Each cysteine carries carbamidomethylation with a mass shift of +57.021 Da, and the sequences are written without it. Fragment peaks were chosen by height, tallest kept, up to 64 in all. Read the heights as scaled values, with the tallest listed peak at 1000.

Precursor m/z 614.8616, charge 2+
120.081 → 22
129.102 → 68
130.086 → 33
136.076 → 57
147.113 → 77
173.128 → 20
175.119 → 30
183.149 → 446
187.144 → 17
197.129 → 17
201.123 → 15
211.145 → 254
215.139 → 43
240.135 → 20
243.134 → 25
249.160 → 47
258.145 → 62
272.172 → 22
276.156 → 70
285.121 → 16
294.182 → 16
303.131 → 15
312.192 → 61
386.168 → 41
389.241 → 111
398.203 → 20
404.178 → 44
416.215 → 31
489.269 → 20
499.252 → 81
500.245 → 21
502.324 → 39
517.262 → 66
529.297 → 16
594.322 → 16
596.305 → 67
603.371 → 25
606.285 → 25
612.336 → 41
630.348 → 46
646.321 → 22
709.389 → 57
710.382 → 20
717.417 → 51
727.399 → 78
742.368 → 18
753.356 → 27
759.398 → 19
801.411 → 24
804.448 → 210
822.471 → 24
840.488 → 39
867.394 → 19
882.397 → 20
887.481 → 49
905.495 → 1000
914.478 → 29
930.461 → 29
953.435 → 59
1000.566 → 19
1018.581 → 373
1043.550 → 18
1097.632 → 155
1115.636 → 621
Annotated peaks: 129.102 (y1-H2O+), 130.086 (y1-NH3+), 147.113 (y1+), 183.149 (a2+), 187.144 (IT-CO internal), 197.129 (IT-H2O internal), 211.145 (b2+), 215.139 (IT internal), 243.134 (IE internal), 258.145 (y2-H2O+), 276.156 (y2+), 285.121 (TSN-H2O internal), 294.182 (PIT-H2O internal), 303.131 (TSN internal), 312.192 (PIT internal), 389.241 (y3+), 404.178 (TSNT internal), 416.215 (ITSN internal), 502.324 (y4+), 603.371 (y5+), 709.389 (b7-H2O+), 717.417 (y6+), 727.399 (b7+), 804.448 (y7+), 822.471 (b8-H2O+), 840.488 (b8+), 887.481 (y8-H2O+), 905.495 (y8+), 1000.566 (y9-H2O+), 1018.581 (y9+), 1097.632 (y10-H2O+), 1115.636 (y10+)
Call: IPITSNTIIEK
Estimated probability: 99%
Modifications: none
Error: +1.0 ppm
Explained intensity: 81%
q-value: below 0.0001
Source protein: Large ribosomal subunit protein uL30 (g.14469, A0A1B6GUX7)
Residues: 206-216
Order not shown by the fragments: none
Probably mixed in: YLAEFATGSDR, charge 2, m/z 615.29; its peaks: 175.119 (y1+), 606.285 (y6+), 753.356 (y7+), 882.397 (y8+), 953.435 (y9+)

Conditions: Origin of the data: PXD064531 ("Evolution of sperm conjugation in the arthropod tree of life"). Sample details: organism: Cuerna striata; material: spermatostyles (pooled from several males); extract: SDS-PAGE gel slice, in-gel tryptic digest; fraction: gel slice 4. The peptides result from digestion with trypsin. The experiment used Orbitrap Fusion Lumos as its mass spectrometer.